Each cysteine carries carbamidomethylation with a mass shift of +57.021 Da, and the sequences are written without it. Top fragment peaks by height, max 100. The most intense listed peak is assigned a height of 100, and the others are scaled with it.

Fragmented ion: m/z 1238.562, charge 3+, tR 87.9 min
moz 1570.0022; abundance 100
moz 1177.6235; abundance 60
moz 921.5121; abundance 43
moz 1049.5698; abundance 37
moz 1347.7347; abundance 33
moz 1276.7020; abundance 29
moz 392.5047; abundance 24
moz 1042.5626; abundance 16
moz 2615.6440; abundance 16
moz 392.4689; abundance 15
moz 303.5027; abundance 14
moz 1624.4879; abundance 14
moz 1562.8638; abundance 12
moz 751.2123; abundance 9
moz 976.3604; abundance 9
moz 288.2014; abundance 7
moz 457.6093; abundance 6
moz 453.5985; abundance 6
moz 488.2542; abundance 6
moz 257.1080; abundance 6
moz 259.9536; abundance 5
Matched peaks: y2 = 288.2014; y7 = 921.5121; y8 = 1049.5698; y9 = 1177.6235; y10 = 1276.7020; y11 = 1347.7347; b7 = 976.3604
Candidate peptides:
  AEEWCNWPDEPFEDMESTLAVQQYIQQTIR [tentative]
Measured neutral mass: 3712.664 Da

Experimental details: Source organism: Schistosoma mansoni. Sample conditions: material: esophageal fragment; time: adult, 45 days after mouse infection. Digestion: trypsin.